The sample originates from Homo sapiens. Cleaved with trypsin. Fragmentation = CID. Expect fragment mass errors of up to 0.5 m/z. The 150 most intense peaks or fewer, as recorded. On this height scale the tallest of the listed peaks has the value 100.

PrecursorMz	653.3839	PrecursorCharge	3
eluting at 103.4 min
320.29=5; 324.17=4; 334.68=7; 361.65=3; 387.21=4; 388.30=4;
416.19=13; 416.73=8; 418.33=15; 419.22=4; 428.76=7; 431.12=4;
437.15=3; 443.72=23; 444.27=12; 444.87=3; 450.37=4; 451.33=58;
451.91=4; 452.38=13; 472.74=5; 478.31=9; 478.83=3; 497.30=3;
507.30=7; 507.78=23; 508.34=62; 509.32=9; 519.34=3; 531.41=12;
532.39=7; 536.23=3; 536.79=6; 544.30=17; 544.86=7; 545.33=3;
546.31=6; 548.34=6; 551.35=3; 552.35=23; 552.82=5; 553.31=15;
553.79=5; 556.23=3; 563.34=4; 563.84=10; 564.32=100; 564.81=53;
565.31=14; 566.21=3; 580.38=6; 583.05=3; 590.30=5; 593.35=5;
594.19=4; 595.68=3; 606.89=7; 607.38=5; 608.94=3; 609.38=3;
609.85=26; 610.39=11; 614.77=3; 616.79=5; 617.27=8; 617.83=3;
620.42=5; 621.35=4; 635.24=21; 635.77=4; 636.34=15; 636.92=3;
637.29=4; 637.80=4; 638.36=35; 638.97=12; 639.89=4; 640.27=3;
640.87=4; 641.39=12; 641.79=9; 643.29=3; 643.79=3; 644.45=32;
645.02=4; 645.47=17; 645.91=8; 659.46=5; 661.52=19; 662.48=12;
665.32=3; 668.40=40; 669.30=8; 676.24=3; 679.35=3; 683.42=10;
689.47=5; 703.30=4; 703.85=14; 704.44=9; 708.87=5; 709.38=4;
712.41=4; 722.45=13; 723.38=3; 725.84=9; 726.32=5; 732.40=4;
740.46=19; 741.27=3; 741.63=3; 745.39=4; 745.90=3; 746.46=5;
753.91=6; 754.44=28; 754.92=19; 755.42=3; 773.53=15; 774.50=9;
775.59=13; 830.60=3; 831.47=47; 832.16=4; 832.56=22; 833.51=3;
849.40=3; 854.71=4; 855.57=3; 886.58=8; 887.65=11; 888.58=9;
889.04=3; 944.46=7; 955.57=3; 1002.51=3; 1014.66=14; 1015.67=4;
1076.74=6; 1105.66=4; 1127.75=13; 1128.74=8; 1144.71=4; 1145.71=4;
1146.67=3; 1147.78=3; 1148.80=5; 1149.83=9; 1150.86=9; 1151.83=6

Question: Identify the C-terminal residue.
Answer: Lysine, i.e. K.

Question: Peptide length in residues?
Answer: Residue count: 12.

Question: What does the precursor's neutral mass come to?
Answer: The m/z less the proton mass (1.00728), all multiplied by 3, is 1957.130 Da.

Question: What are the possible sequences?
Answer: [TMTpro]-GALLNLQIYC[Carbamidomethyl]GK[TMTpro]
Chance of being right: 99%
Alternatives: nothing close

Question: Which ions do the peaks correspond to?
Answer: 443.72 [b6^2+] | 451.33 [y1] | 507.78 [b7^2+] | 508.34 [y2] | 509.32 [y2 13C] | 546.31 [b3] | 564.32 [b8^2+] | 645.91 [b9^2+] | 659.46 [b4] | 668.40 [y3] | 669.30 [y3 13C] | 725.84 [b10^2+] | 754.44 [b11^2+] | 773.53 [b5] | 774.50 [b5 13C] | 831.47 [y4] | 886.58 [b6] | 944.46 [y5] | 1014.66 [b7] | 1015.67 [b7 13C] | 1127.75 [b8] | 1128.74 [b8 13C]

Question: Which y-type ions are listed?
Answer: y1, y2, y3, y4 and y5.

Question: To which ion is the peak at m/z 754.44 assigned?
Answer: Ion: b11^2+. m/z: 754.44. Corresponds to the first 11 residues (GALLNLQIYCG), charge 2+.

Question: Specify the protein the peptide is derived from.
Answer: Phosphatidylinositol 4,5-bisphosphate 3-kinase catalytic subunit gamma isoform (PIK3CG, P48736), residues 426 to 437.